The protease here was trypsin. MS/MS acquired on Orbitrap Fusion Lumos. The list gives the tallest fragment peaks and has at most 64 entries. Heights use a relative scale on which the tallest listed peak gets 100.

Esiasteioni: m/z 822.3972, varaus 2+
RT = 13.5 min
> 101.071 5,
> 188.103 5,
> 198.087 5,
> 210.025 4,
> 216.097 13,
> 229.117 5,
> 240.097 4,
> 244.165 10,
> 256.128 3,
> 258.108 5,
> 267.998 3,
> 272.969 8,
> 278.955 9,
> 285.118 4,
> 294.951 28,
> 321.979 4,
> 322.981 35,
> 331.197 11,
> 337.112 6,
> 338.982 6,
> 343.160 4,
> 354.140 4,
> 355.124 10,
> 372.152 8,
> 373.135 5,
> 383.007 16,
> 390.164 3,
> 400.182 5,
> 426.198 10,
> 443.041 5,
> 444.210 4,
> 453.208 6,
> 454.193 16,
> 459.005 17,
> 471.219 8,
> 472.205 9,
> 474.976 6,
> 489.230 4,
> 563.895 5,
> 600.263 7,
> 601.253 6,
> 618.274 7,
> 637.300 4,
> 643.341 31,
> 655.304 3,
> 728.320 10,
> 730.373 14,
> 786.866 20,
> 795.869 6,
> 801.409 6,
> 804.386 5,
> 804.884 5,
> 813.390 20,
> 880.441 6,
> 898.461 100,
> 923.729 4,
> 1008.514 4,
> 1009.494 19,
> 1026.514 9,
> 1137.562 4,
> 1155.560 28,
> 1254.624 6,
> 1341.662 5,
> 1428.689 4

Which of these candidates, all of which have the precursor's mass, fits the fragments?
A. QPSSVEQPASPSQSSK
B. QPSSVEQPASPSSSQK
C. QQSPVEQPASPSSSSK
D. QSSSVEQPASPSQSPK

QSSSVEQPASPSQSPK (D). b and y ions matched in the spectrum: 1 for A, 1 for B, 0 for C and 15 for D.

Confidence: confident, 99%
Matched peaks:
* 101.071 = a1
* 188.103 = a2
* 198.087 = b2-18
* 216.097 = b2
* 229.117 = int. VE
* 240.097 = int. EQ-18
* 244.165 = y2
* 256.128 = int. PAS
* 258.108 = int. EQ
* 285.118 = b3-18
* 331.197 = y3
* 343.160 = int. ASPS
* 372.152 = b4-18
* 373.135 = b4-17
* 390.164 = b4
* 400.182 = int. SPSQ
* 426.198 = int. EQPA
* 444.210 = int. SVEQ
* 471.219 = b5-18
* 472.205 = b5-17
* 489.230 = b5
* 600.263 = b6-18
* 618.274 = b6
* 643.341 = y6
* 728.320 = b7-18
* 730.373 = y7
* 801.409 = y8
* 813.390 = parent-18^2+
* 898.461 = y9
* 1008.514 = y10-18
* 1009.494 = y10-17
* 1026.514 = y10
* 1137.562 = y11-18
* 1155.560 = y11
* 1254.624 = y12
* 1341.662 = y13
* 1428.689 = y14